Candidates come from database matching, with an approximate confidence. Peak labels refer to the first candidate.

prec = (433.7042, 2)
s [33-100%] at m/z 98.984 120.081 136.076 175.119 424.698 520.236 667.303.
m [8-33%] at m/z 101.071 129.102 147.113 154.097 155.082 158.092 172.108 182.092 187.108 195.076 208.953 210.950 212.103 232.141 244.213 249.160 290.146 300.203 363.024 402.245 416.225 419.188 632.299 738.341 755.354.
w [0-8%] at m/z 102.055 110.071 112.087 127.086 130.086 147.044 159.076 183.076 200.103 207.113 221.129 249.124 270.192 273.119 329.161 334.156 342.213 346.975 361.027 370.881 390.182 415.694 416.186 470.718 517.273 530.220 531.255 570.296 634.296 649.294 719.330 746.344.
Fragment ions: F immonium = 120.081 | y4 = 520.236 | y5 = 667.303 | y1 = 175.119 | precursor-H2O²⁺ = 424.698 | y2 = 290.146 | b2-H2O = 182.092 | y3 = 419.188 | a2 = 172.108 | a1 = 101.071 | y6 = 738.341 | y1-NH3 = 158.092 | int(FT) = 249.124 | E immonium = 102.055 | b2-NH3 = 183.076 | b2 = 200.103 | int(FT-CO) = 221.129 | R-NH3 immonium = 112.087 | y5-H2O = 649.294 | y5²⁺ = 334.156 | y2-NH3 = 273.119 | b3-H2O = 329.161
Peptide: QAFTEDR
Estimated confidence: 99%
Modifications: none
Molecular formula: C36H55N11O14
Monoisotopic mass: 865.3930 Da
Error: +1.0 ppm
Explained intensity: 48%
Bond coverage: 6 of 6
Protein match: Acyl-CoA synthetase, putative (EHI_135740, C4M964)
Location: 407-413
Species: Entamoeba histolytica
Neutral mass: 865.394 Da
Residues the ladder does not order: none

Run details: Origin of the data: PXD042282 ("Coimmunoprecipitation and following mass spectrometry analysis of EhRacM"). The biological source of the sample is Entamoeba histolytica HM-1:IMSS. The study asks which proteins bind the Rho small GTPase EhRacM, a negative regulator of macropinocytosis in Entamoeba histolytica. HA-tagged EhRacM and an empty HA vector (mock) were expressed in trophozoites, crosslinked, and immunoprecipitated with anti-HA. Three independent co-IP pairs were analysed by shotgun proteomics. Experimental condition: strain: HM-1:IMSS; material: trophozoites; genotype: HA-EhRacM overexpression; treatment: DSP crosslinking; medium: BIS medium; extract: anti-HA co-immunoprecipitation eluate. Proteins were cut into peptides with trypsin. Mass spectrometer: Orbitrap Fusion Lumos.